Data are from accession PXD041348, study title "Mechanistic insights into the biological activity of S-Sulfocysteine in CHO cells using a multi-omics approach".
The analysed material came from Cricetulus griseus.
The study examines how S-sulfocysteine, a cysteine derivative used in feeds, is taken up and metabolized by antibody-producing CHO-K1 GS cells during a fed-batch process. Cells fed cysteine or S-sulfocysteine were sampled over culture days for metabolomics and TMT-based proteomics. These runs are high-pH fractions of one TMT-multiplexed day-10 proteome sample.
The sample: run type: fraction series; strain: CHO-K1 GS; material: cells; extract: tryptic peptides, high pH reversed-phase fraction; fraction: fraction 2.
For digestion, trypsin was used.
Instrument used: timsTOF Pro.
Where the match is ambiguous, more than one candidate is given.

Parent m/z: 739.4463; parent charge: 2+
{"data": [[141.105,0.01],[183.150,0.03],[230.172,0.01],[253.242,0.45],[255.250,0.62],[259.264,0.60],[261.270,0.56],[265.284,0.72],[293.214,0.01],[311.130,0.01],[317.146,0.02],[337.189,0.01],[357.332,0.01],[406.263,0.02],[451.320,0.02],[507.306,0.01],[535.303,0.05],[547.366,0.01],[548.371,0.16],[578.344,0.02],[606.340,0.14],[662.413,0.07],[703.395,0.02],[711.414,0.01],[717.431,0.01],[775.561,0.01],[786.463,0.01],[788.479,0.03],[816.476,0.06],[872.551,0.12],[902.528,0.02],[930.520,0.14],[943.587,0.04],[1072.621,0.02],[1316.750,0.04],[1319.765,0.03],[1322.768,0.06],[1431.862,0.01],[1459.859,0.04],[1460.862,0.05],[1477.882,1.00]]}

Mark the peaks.
y1+: 451.32
y2+: 548.37
y3+: 662.41
y5+: 872.55
y6+: 943.59
y7+: 1072.62
b1+: 406.26
b2+: 535.30
b3+: 606.34
b4+: 703.40
b5+: 816.48
b6+: 930.52
a2+: 507.31
a3+: 578.34
a5+: 788.48
a6+: 902.53
p+: 1477.88

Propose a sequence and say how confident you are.
[+304.2071]-TEAPLNPK[+304.2071] [99%]

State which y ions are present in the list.
y1, y2, y3, y5, y6 and y7.

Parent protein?
Actin, cytoplasmic 1 (ACTB, P48975), residues 106 to 113 (not unique: other genes encoding it, 16).